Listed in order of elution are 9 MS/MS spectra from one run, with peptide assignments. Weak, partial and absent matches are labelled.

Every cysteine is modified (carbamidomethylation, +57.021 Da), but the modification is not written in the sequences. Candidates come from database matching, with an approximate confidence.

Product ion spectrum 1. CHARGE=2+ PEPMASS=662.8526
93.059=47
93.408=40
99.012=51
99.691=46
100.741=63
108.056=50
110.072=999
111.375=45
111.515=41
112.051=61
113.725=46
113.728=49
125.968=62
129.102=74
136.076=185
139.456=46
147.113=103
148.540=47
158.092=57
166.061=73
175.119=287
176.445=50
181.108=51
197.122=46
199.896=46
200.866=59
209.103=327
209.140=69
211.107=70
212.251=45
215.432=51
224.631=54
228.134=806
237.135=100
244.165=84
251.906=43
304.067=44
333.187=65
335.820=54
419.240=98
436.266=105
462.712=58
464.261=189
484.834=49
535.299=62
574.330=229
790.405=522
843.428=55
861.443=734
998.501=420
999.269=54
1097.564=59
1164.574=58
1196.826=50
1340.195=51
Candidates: {"LNVHATDQISAR": "99%"}
Error: +0.9 ppm
Fragment matches:
93.059=47 <unassigned>
93.408=40 <unassigned>
99.012=51 <unassigned>
99.691=46 <unassigned>
100.741=63 <unassigned>
108.056=50 <unassigned>
110.072=999 <immonium H>
111.375=45 <unassigned>
111.515=41 <unassigned>
112.051=61 <unassigned>
113.725=46 <unassigned>
113.728=49 <unassigned>
125.968=62 <unassigned>
129.102=74 <unassigned>
136.076=185 <unassigned>
139.456=46 <unassigned>
147.113=103 <unassigned>
148.540=47 <unassigned>
158.092=57 <y1-NH3>
166.061=73 <unassigned>
175.119=287 <y1>
176.445=50 <unassigned>
181.108=51 <int HA-CO>
197.122=46 <unassigned>
199.896=46 <unassigned>
200.866=59 <unassigned>
209.103=327 <int HA>
209.140=69 <int VH-CO>
211.107=70 <b2-NH3>
212.251=45 <unassigned>
215.432=51 <unassigned>
224.631=54 <unassigned>
228.134=806 <b2>
237.135=100 <int VH>
244.165=84 <unassigned>
251.906=43 <unassigned>
304.067=44 <unassigned>
333.187=65 <y3>
335.820=54 <unassigned>
419.240=98 <unassigned>
436.266=105 <a4>
462.712=58 <unassigned>
464.261=189 <b4>
484.834=49 <unassigned>
535.299=62 <b5>
574.330=229 <y5>
790.405=522 <y7>
843.428=55 <y8-H2O>
861.443=734 <y8>
998.501=420 <y9>
999.269=54 <unassigned>
1097.564=59 <y10>
1164.574=58 <unassigned>
1196.826=50 <unassigned>
1340.195=51 <unassigned>

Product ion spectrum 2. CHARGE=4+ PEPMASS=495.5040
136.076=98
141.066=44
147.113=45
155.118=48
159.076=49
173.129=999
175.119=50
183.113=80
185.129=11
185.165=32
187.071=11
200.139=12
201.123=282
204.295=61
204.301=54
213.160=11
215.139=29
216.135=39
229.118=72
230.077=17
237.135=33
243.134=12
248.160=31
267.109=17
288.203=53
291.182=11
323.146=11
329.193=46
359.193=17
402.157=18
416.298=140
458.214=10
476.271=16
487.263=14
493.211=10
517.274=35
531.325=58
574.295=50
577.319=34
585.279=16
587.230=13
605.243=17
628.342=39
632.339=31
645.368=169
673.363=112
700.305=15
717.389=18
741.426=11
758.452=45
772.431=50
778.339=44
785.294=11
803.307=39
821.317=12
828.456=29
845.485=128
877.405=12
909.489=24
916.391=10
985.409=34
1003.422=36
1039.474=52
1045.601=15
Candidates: {"TVEGSGHHESISINDLRK": "90%"}
Error: +0.0 ppm
Fragment matches:
136.076=98 <unassigned>
141.066=44 <unassigned>
147.113=45 <y1>
155.118=48 <unassigned>
159.076=49 <int EG-CO>
173.129=999 <a2>
175.119=50 <unassigned>
183.113=80 <b2-H2O>
185.129=11 <unassigned>
185.165=32 <unassigned>
187.071=11 <int EG>
200.139=12 <y3-NH3++>
201.123=282 <b2>
204.295=61 <unassigned>
204.301=54 <unassigned>
213.160=11 <unassigned>
215.139=29 <unassigned>
216.135=39 <unassigned>
229.118=72 <int VE>
230.077=17 <int ND>
237.135=33 <unassigned>
243.134=12 <unassigned>
248.160=31 <unassigned>
267.109=17 <int HE>
288.203=53 <unassigned>
291.182=11 <unassigned>
323.146=11 <unassigned>
329.193=46 <unassigned>
359.193=17 <unassigned>
402.157=18 <unassigned>
416.298=140 <y3>
458.214=10 <unassigned>
476.271=16 <unassigned>
487.263=14 <unassigned>
493.211=10 <unassigned>
517.274=35 <unassigned>
531.325=58 <y4>
574.295=50 <unassigned>
577.319=34 <unassigned>
585.279=16 <unassigned>
587.230=13 <unassigned>
605.243=17 <unassigned>
628.342=39 <y5-NH3>
632.339=31 <unassigned>
645.368=169 <y5>
673.363=112 <unassigned>
700.305=15 <unassigned>
717.389=18 <unassigned>
741.426=11 <y6-NH3>
758.452=45 <y6>
772.431=50 <unassigned>
778.339=44 <unassigned>
785.294=11 <unassigned>
803.307=39 <unassigned>
821.317=12 <unassigned>
828.456=29 <y7-NH3>
845.485=128 <y7>
877.405=12 <unassigned>
909.489=24 <unassigned>
916.391=10 <b9-H2O>
985.409=34 <unassigned>
1003.422=36 <b10-H2O>
1039.474=52 <unassigned>
1045.601=15 <y9>

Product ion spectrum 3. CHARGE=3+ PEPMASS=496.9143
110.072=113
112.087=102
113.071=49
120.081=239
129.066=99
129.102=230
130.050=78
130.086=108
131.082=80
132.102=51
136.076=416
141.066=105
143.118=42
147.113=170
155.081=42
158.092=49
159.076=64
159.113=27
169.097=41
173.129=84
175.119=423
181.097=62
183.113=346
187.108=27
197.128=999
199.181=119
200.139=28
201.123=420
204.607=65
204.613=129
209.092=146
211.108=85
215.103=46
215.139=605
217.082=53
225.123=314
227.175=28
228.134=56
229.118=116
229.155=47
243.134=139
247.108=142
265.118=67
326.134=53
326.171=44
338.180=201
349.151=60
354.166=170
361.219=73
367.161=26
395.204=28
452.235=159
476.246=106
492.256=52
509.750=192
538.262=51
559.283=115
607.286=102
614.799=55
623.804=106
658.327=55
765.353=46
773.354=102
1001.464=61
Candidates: {"ELEVDLDNETRR": "99%"}
Error: -0.4 ppm
Fragment matches:
110.072=113 <unassigned>
112.087=102 <immonium R-NH3>
113.071=49 <unassigned>
120.081=239 <unassigned>
129.066=99 <unassigned>
129.102=230 <unassigned>
130.050=78 <unassigned>
130.086=108 <unassigned>
131.082=80 <unassigned>
132.102=51 <unassigned>
136.076=416 <unassigned>
141.066=105 <unassigned>
143.118=42 <unassigned>
147.113=170 <unassigned>
155.081=42 <unassigned>
158.092=49 <y1-NH3>
159.076=64 <unassigned>
159.113=27 <unassigned>
169.097=41 <unassigned>
173.129=84 <unassigned>
175.119=423 <y1>
181.097=62 <unassigned>
183.113=346 <unassigned>
187.108=27 <unassigned>
197.128=999 <unassigned>
199.181=119 <unassigned>
200.139=28 <unassigned>
201.123=420 <unassigned>
204.607=65 <unassigned>
204.613=129 <unassigned>
209.092=146 <unassigned>
211.108=85 <unassigned>
215.103=46 <unassigned>
215.139=605 <a2>
217.082=53 <unassigned>
225.123=314 <b2-H2O>
227.175=28 <unassigned>
228.134=56 <unassigned>
229.118=116 <unassigned>
229.155=47 <unassigned>
243.134=139 <b2>
247.108=142 <unassigned>
265.118=67 <unassigned>
326.134=53 <unassigned>
326.171=44 <unassigned>
338.180=201 <y5++>
349.151=60 <unassigned>
354.166=170 <b3-H2O>
361.219=73 <unassigned>
367.161=26 <unassigned>
395.204=28 <unassigned>
452.235=159 <y7++>
476.246=106 <unassigned>
492.256=52 <unassigned>
509.750=192 <y8++>
538.262=51 <unassigned>
559.283=115 <y9++>
607.286=102 <unassigned>
614.799=55 <y10-H2O++>
623.804=106 <y10++>
658.327=55 <y5-NH3>
765.353=46 <unassigned>
773.354=102 <y6-NH3>
1001.464=61 <y8-NH3>

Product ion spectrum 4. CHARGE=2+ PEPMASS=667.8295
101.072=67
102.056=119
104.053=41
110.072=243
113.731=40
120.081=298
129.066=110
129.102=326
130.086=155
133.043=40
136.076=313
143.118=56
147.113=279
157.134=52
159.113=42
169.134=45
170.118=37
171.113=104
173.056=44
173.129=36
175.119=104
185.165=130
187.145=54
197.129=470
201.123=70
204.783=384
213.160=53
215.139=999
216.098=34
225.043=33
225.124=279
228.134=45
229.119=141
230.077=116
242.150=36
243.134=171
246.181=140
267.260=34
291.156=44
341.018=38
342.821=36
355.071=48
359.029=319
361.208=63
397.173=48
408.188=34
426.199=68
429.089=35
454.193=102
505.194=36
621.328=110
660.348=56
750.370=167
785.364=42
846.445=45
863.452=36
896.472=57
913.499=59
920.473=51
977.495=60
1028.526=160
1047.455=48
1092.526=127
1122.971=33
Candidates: {"EIDGGLEM(ox)IDVK": "99%"}
Error: +0.7 ppm
Fragment matches:
101.072=67 <unassigned>
102.056=119 <a1>
104.053=41 <immonium M>
110.072=243 <unassigned>
113.731=40 <unassigned>
120.081=298 <unassigned>
129.066=110 <unassigned>
129.102=326 <y1-H2O>
130.086=155 <y1-NH3>
133.043=40 <unassigned>
136.076=313 <unassigned>
143.118=56 <unassigned>
147.113=279 <y1>
157.134=52 <unassigned>
159.113=42 <unassigned>
169.134=45 <unassigned>
170.118=37 <unassigned>
171.113=104 <unassigned>
173.056=44 <unassigned>
173.129=36 <unassigned>
175.119=104 <unassigned>
185.165=130 <unassigned>
187.145=54 <unassigned>
197.129=470 <unassigned>
201.123=70 <unassigned>
204.783=384 <unassigned>
213.160=53 <unassigned>
215.139=999 <a2>
216.098=34 <unassigned>
225.043=33 <unassigned>
225.124=279 <b2-H2O>
228.134=45 <int GGL>
229.119=141 <unassigned>
230.077=116 <int DGG>
242.150=36 <unassigned>
243.134=171 <b2>
246.181=140 <y2>
267.260=34 <unassigned>
291.156=44 <unassigned>
341.018=38 <unassigned>
342.821=36 <unassigned>
355.071=48 <unassigned>
359.029=319 <unassigned>
361.208=63 <y3>
397.173=48 <b4-H2O>
408.188=34 <unassigned>
426.199=68 <unassigned>
429.089=35 <unassigned>
454.193=102 <b5-H2O>
505.194=36 <int EM(ox)ID>
621.328=110 <y5>
660.348=56 <unassigned>
750.370=167 <y6>
785.364=42 <unassigned>
846.445=45 <unassigned>
863.452=36 <y7>
896.472=57 <unassigned>
913.499=59 <y9-CH4SO>
920.473=51 <y8>
977.495=60 <y9>
1028.526=160 <y10-CH4SO>
1047.455=48 <unassigned>
1092.526=127 <y10>
1122.971=33 <unassigned>

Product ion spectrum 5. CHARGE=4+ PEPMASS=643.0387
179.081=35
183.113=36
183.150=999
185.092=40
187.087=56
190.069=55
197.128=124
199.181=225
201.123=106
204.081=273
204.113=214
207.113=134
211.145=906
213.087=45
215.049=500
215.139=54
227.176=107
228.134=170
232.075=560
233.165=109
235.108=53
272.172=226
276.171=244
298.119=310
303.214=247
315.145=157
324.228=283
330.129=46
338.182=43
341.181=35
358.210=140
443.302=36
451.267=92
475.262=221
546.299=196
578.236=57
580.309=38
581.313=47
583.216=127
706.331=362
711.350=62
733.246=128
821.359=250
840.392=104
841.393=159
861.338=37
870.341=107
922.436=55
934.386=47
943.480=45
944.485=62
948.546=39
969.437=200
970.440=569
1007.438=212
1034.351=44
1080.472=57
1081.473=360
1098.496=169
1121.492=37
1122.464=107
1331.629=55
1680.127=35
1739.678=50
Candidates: {"ACPLIFKPDGCSTDWDCAGDRK": "90%"}
Error: +2.4 ppm
Fragment matches:
179.081=35 <unassigned>
183.113=36 <unassigned>
183.150=999 <unassigned>
185.092=40 <unassigned>
187.087=56 <unassigned>
190.069=55 <unassigned>
197.128=124 <unassigned>
199.181=225 <unassigned>
201.123=106 <unassigned>
204.081=273 <a2>
204.113=214 <unassigned>
207.113=134 <unassigned>
211.145=906 <unassigned>
213.087=45 <unassigned>
215.049=500 <unassigned>
215.139=54 <unassigned>
227.176=107 <unassigned>
228.134=170 <unassigned>
232.075=560 <b2>
233.165=109 <unassigned>
235.108=53 <unassigned>
272.172=226 <unassigned>
276.171=244 <unassigned>
298.119=310 <unassigned>
303.214=247 <y2>
315.145=157 <unassigned>
324.228=283 <int PLI>
330.129=46 <unassigned>
338.182=43 <unassigned>
341.181=35 <int KPD>
358.210=140 <unassigned>
443.302=36 <unassigned>
451.267=92 <unassigned>
475.262=221 <y4>
546.299=196 <y5>
578.236=57 <unassigned>
580.309=38 <unassigned>
581.313=47 <unassigned>
583.216=127 <unassigned>
706.331=362 <y6>
711.350=62 <unassigned>
733.246=128 <unassigned>
821.359=250 <y7>
840.392=104 <unassigned>
841.393=159 <unassigned>
861.338=37 <y15-H2O++>
870.341=107 <y15++>
922.436=55 <unassigned>
934.386=47 <y16++>
943.480=45 <unassigned>
944.485=62 <unassigned>
948.546=39 <unassigned>
969.437=200 <unassigned>
970.440=569 <unassigned>
1007.438=212 <y8>
1034.351=44 <unassigned>
1080.472=57 <unassigned>
1081.473=360 <unassigned>
1098.496=169 <unassigned>
1121.492=37 <unassigned>
1122.464=107 <y9>
1331.629=55 <unassigned>
1680.127=35 <unassigned>
1739.678=50 <y15>

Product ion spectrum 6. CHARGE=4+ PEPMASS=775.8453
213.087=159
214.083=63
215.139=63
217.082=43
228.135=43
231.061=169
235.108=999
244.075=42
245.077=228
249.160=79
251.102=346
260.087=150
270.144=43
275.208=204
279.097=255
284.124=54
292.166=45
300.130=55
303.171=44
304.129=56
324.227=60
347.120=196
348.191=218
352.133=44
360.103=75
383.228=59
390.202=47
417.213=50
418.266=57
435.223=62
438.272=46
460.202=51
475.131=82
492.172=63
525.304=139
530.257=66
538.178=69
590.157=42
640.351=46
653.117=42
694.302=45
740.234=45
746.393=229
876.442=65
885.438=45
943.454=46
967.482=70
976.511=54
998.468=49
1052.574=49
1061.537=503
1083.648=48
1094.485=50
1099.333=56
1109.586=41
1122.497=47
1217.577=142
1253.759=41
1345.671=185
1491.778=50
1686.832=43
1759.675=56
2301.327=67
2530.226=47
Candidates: {"SFISSGDYDDEDDYPDLNERLESYKK": "90%"}
Error: +1.7 ppm
Fragment matches:
213.087=159 <unassigned>
214.083=63 <unassigned>
215.139=63 <unassigned>
217.082=43 <unassigned>
228.135=43 <unassigned>
231.061=169 <unassigned>
235.108=999 <b2>
244.075=42 <unassigned>
245.077=228 <unassigned>
249.160=79 <unassigned>
251.102=346 <unassigned>
260.087=150 <int SGD>
270.144=43 <unassigned>
275.208=204 <y2>
279.097=255 <unassigned>
284.124=54 <unassigned>
292.166=45 <unassigned>
300.130=55 <unassigned>
303.171=44 <unassigned>
304.129=56 <unassigned>
324.227=60 <unassigned>
347.120=196 <int SSGD>
348.191=218 <b3>
352.133=44 <unassigned>
360.103=75 <int DDE>
383.228=59 <unassigned>
390.202=47 <unassigned>
417.213=50 <b4-H2O>
418.266=57 <unassigned>
435.223=62 <b4>
438.272=46 <y3>
460.202=51 <unassigned>
475.131=82 <int DDED>
492.172=63 <unassigned>
525.304=139 <y4>
530.257=66 <unassigned>
538.178=69 <unassigned>
590.157=42 <unassigned>
640.351=46 <y10++>
653.117=42 <unassigned>
694.302=45 <b7>
740.234=45 <unassigned>
746.393=229 <y12++>
876.442=65 <y14-H2O++>
885.438=45 <y14++>
943.454=46 <unassigned>
967.482=70 <unassigned>
976.511=54 <unassigned>
998.468=49 <y16-H2O++>
1052.574=49 <y8>
1061.537=503 <unassigned>
1083.648=48 <unassigned>
1094.485=50 <unassigned>
1099.333=56 <unassigned>
1109.586=41 <unassigned>
1122.497=47 <y18++>
1217.577=142 <unassigned>
1253.759=41 <unassigned>
1345.671=185 <unassigned>
1491.778=50 <y12>
1686.832=43 <unassigned>
1759.675=56 <unassigned>
2301.327=67 <unassigned>
2530.226=47 <unassigned>

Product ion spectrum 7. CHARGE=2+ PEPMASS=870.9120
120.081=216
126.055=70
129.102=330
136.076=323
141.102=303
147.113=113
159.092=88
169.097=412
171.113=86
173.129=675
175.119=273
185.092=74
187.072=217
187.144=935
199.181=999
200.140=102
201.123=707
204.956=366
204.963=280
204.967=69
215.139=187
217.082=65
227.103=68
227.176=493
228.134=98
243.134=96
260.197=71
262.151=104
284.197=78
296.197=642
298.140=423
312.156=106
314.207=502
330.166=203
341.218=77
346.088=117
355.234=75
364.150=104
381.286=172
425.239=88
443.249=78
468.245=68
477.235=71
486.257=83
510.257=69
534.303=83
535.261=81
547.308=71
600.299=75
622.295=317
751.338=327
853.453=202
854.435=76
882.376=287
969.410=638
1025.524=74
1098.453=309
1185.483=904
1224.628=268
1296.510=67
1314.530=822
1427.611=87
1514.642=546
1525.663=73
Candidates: {"LLSIESESMESSWSR": "99%"}
Error: +3.3 ppm
Fragment matches:
120.081=216 <unassigned>
126.055=70 <unassigned>
129.102=330 <unassigned>
136.076=323 <unassigned>
141.102=303 <unassigned>
147.113=113 <unassigned>
159.092=88 <immonium W>
169.097=412 <unassigned>
171.113=86 <unassigned>
173.129=675 <int LS-CO>
175.119=273 <y1>
185.092=74 <unassigned>
187.072=217 <unassigned>
187.144=935 <unassigned>
199.181=999 <a2>
200.140=102 <unassigned>
201.123=707 <int LS>
204.956=366 <unassigned>
204.963=280 <unassigned>
204.967=69 <unassigned>
215.139=187 <int IE-CO>
217.082=65 <int ES>
227.103=68 <unassigned>
227.176=493 <b2>
228.134=98 <unassigned>
243.134=96 <int IE>
260.197=71 <unassigned>
262.151=104 <y2>
284.197=78 <unassigned>
296.197=642 <b3-H2O>
298.140=423 <unassigned>
312.156=106 <int SIE-H2O>
314.207=502 <b3>
330.166=203 <int SIE>
341.218=77 <unassigned>
346.088=117 <unassigned>
355.234=75 <unassigned>
364.150=104 <unassigned>
381.286=172 <unassigned>
425.239=88 <unassigned>
443.249=78 <int LSIE>
468.245=68 <unassigned>
477.235=71 <unassigned>
486.257=83 <unassigned>
510.257=69 <unassigned>
534.303=83 <unassigned>
535.261=81 <y4>
547.308=71 <unassigned>
600.299=75 <unassigned>
622.295=317 <y5>
751.338=327 <y6>
853.453=202 <unassigned>
854.435=76 <unassigned>
882.376=287 <y7>
969.410=638 <y8>
1025.524=74 <unassigned>
1098.453=309 <y9>
1185.483=904 <y10>
1224.628=268 <unassigned>
1296.510=67 <y11-H2O>
1314.530=822 <y11>
1427.611=87 <y12>
1514.642=546 <y13>
1525.663=73 <unassigned>

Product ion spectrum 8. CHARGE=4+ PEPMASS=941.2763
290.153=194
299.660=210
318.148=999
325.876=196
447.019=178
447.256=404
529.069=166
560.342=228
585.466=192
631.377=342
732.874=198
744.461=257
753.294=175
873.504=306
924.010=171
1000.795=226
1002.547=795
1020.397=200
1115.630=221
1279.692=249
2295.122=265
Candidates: {"M(ox)GLVDGLVKPLGPGLKPPLENTLQYLEEIAIQTAK": "60%"}
Fragment matches:
290.153=194 <a3>
299.660=210 <unassigned>
318.148=999 <b3>
325.876=196 <unassigned>
447.019=178 <unassigned>
447.256=404 <y4>
529.069=166 <unassigned>
560.342=228 <y5>
585.466=192 <unassigned>
631.377=342 <y6>
732.874=198 <unassigned>
744.461=257 <y7>
753.294=175 <unassigned>
873.504=306 <y8>
924.010=171 <unassigned>
1000.795=226 <unassigned>
1002.547=795 <y9>
1020.397=200 <unassigned>
1115.630=221 <y10>
1279.692=249 <unassigned>
2295.122=265 <unassigned>

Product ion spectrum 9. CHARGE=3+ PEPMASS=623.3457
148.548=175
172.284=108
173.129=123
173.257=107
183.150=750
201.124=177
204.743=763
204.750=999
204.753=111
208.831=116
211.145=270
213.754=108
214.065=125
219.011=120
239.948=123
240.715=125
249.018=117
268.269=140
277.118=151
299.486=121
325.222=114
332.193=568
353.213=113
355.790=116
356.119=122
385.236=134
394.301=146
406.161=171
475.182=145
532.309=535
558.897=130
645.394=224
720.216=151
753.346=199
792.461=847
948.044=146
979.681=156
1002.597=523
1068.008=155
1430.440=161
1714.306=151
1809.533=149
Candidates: {"ISFEEFLPIFLSIGQK": "90%"}
Error: +1.1 ppm
Fragment matches:
148.548=175 <unassigned>
172.284=108 <unassigned>
173.129=123 <a2>
173.257=107 <unassigned>
183.150=750 <unassigned>
201.124=177 <b2>
204.743=763 <unassigned>
204.750=999 <unassigned>
204.753=111 <unassigned>
208.831=116 <unassigned>
211.145=270 <unassigned>
213.754=108 <unassigned>
214.065=125 <unassigned>
219.011=120 <unassigned>
239.948=123 <unassigned>
240.715=125 <unassigned>
249.018=117 <unassigned>
268.269=140 <unassigned>
277.118=151 <unassigned>
299.486=121 <unassigned>
325.222=114 <unassigned>
332.193=568 <y3>
353.213=113 <unassigned>
355.790=116 <unassigned>
356.119=122 <unassigned>
385.236=134 <unassigned>
394.301=146 <unassigned>
406.161=171 <int FEE>
475.182=145 <unassigned>
532.309=535 <y5>
558.897=130 <unassigned>
645.394=224 <y6>
720.216=151 <unassigned>
753.346=199 <b6>
792.461=847 <y7>
948.044=146 <unassigned>
979.681=156 <unassigned>
1002.597=523 <y9>
1068.008=155 <unassigned>
1430.440=161 <unassigned>
1714.306=151 <unassigned>
1809.533=149 <unassigned>

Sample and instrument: Digestion protease: trypsin. Which instrument? Q Exactive.